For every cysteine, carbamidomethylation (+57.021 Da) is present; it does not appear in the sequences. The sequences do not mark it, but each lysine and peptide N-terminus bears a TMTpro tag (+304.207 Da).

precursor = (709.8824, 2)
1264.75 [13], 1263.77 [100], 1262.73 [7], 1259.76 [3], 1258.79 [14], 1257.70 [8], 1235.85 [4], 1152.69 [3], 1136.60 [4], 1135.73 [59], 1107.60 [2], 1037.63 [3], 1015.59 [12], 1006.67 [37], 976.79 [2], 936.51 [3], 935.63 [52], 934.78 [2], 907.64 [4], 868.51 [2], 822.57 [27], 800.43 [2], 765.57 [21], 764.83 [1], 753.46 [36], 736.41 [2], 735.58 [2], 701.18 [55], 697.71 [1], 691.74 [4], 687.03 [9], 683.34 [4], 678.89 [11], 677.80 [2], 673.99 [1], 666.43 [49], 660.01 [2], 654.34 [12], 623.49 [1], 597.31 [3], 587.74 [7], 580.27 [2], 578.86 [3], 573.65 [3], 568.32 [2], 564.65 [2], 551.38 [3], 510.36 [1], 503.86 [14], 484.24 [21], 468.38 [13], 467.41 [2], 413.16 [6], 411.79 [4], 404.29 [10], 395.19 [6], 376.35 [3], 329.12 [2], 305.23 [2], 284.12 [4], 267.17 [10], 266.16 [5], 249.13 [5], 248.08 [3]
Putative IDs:
1) VFDVGIAEQH, 99%
Modifications: only the fixed ones; Formula: C58[13C]7H100N14[15N]2O19; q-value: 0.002; Protein: 1-deoxy-D-xylulose-5-phosphate synthase (dxs, A0A5P2AMF1); Position in protein: 359-368; Specificity: one end was not made by the enzyme
Fragment annotation: 284.12 [y2] | 413.16 [y3] | 484.24 [y4] | 597.31 [y5] | 654.34 [y6] | 753.46 [y7] | 868.51 [y8] | 1015.59 [y9] | 404.29 [b1] | 551.38 [b2] | 666.43 [b3] | 765.57 [b4] | 822.57 [b5] | 935.63 [b6] | 1006.67 [b7] | 1135.73 [b8] | 1263.77 [b9] | 266.16 [y2-H2O] | 267.17 [y2-NH3] | 395.19 [y3-H2O] | 580.27 [y5-NH3] | 735.58 [y7-H2O] | 376.35 [a1] | 907.64 [a6] | 1235.85 [a9] | 701.18 [precursor-H2O(2+)] | 936.51 [b6+i] | 1136.60 [b8+i] | 1264.75 [b9+i]

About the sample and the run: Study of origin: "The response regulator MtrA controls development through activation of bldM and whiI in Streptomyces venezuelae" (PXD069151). Origin (species): Streptomyces venezuelae. The sample: strain: NRRL B-65442; material: mycelium from agar colonies; time: 5 days; mixed channels: wild type and mtrA deletion, each on MYM agar and R2YE agar; genome: NZ_CP018074.1. Cleaved with trypsin. Measured on Orbitrap Eclipse (CID). Fragment masses are of low resolution, good to about 0.5 m/z.